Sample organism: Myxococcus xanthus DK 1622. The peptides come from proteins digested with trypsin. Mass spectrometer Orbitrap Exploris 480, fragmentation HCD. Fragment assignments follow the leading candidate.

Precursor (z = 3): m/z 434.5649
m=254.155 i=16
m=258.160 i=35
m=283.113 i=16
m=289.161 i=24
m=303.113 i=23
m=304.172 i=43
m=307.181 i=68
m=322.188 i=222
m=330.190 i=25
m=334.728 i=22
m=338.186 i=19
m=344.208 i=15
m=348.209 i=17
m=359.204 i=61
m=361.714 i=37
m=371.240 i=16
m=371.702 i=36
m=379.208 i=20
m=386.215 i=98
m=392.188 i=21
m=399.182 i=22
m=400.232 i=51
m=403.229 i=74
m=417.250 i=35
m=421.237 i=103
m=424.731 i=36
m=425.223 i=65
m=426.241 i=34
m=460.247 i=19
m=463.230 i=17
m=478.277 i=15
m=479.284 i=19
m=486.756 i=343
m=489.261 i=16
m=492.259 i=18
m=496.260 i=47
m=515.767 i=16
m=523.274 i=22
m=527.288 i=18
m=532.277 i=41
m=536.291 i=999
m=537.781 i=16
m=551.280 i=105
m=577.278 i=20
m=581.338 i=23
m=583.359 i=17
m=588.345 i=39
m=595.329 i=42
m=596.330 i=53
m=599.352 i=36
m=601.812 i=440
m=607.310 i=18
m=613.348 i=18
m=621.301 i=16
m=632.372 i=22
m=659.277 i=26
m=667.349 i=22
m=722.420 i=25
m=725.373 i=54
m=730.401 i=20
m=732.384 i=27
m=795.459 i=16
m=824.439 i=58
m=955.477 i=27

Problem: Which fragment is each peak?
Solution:
m/z 307.18: y5++
m/z 371.70: y6++
m/z 400.23: y3
m/z 421.24: y7++
m/z 486.76: y8++
m/z 527.29: y9-H2O++
m/z 536.29: y9++
m/z 596.33: y5-NH3
m/z 601.81: y10++
m/z 725.37: y6-NH3
m/z 824.44: y7-NH3
m/z 955.48: y8-NH3

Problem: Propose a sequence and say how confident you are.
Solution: VMVMVEGRPQR
Assignment confidence: 99%

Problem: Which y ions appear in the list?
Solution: y3, y5, y6, y7, y8, y9 and y10.

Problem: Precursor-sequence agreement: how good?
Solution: -1.2 ppm, based on a calculated m/z of 434.5654.